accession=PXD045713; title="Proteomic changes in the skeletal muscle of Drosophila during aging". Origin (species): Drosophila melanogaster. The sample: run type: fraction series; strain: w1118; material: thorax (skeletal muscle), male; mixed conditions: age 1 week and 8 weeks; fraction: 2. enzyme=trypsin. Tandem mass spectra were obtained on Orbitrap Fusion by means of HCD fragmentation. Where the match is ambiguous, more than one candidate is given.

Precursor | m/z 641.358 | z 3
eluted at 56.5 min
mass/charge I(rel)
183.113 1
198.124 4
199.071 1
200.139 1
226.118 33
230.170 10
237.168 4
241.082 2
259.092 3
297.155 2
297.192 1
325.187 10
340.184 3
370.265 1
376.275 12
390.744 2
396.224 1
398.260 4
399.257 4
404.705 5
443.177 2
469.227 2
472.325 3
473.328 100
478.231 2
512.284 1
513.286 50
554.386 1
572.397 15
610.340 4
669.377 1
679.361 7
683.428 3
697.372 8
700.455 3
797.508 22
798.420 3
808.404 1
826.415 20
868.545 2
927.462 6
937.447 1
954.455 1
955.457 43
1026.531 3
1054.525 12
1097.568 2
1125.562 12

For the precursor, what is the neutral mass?
Using (m/z − 1.00728) × 3, the mass is 1921.052 Da.

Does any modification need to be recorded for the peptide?
Yes, it carries a TMT 6/10/11-plex tag on the N-terminus and a TMT 6/10/11-plex tag on K14.

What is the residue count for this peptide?
14 amino acid residues.

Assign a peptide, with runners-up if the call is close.
[TMT6plex]-PADPSEEVAPQVPK[TMT6plex]
Estimated confidence: very strong
Not ruled out: none close

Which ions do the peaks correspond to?
y2+ = 473.328, b3+ = 513.286, b7+ = 955.457, int PQ = 226.118, y5+ = 797.508, b6+ = 826.415, y3+ = 572.397, y1+ = 376.275, b8+ = 1054.525, b9+ = 1125.562, int PQV = 325.187, intact tag = 230.170, b5+ = 697.372, b5-H2O+ = 679.361, a7+ = 927.462, int PQ-CO = 198.124, y5++ = 399.257, b2+ = 398.260, y2++ = 237.168, b4+ = 610.340, int EE = 259.092, y4-NH3+ = 683.428, y4+ = 700.455, a8+ = 1026.531, y13++ = 798.420, y6+ = 868.545, a9+ = 1097.568, int APQ = 297.155, int EE-H2O = 241.082, int PSEE = 443.177, y5-NH3++ = 390.744, int VAPQ = 396.224, b6-H2O+ = 808.404, b7-H2O+ = 937.447, y3-H2O+ = 554.386, a2+ = 370.265, a5+ = 669.377

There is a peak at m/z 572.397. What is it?
Ion y3+ is the peak at m/z 572.397: the last 3 residues (VPK), charge 1+.

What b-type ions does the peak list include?
b2, b3, b4, b5, b6, b7, b8 and b9.

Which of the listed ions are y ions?
y1, y2, y3, y4, y5, y6 and y13.

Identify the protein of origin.
Synaptosomal-associated protein 25 (Snap25, P36975), residues 2 to 15.